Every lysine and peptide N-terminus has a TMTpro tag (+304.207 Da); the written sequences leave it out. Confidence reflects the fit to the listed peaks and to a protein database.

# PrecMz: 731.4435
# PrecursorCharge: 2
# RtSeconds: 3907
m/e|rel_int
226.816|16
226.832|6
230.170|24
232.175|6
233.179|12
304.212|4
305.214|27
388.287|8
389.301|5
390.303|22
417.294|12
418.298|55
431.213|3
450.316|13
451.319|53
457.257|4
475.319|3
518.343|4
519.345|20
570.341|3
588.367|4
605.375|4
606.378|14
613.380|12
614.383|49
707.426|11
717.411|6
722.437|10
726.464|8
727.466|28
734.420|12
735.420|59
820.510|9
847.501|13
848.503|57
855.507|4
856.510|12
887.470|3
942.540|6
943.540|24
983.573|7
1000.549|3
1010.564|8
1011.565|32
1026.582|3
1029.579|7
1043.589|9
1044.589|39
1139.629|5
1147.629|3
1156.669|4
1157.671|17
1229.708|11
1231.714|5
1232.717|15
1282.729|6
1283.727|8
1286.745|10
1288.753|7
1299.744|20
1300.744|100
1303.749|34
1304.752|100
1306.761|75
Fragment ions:
| m/z | ion |
|---|---|
| 451.319 | y1 |
| 614.383 | y2 |
| 727.466 | y3 |
| 856.510 | y4 |
| 943.540 | y5 |
| 1044.589 | y6 |
| 418.298 | b1 |
| 519.345 | b2 |
| 606.378 | b3 |
| 735.420 | b4 |
| 848.503 | b5 |
| 1011.565 | b6 |
| 1026.582 | y6-H2O |
| 588.367 | b3-H2O |
| 717.411 | b4-H2O |
| 390.303 | a1 |
| 707.426 | a4 |
| 820.510 | a5 |
| 983.573 | a6 |
| 722.437 | parent-H2O++ |
| 431.213 | TSEL internal |
| 305.214 | whole tag |
Top candidate: LTSELYK
Reliability: 99%
Molecular formula: C55[13C]14H114N10[15N]4O19 | Theoretical neutral mass: 1460.8736 Da | Precursor error: -0.8 ppm | Backbone bonds with an ion: 6 of 6 | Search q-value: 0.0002 | From protein: Chaperone protein DnaK (dnaK, Q6MNF8) | Protein positions: 592-598 | Organism: Bdellovibrio bacteriovorus | Residues whose order the peaks leave open: none

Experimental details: Biological source: Bdellovibrio bacteriovorus HD100. Digestion enzyme: trypsin. Mass spectrometer used: Orbitrap Fusion Lumos.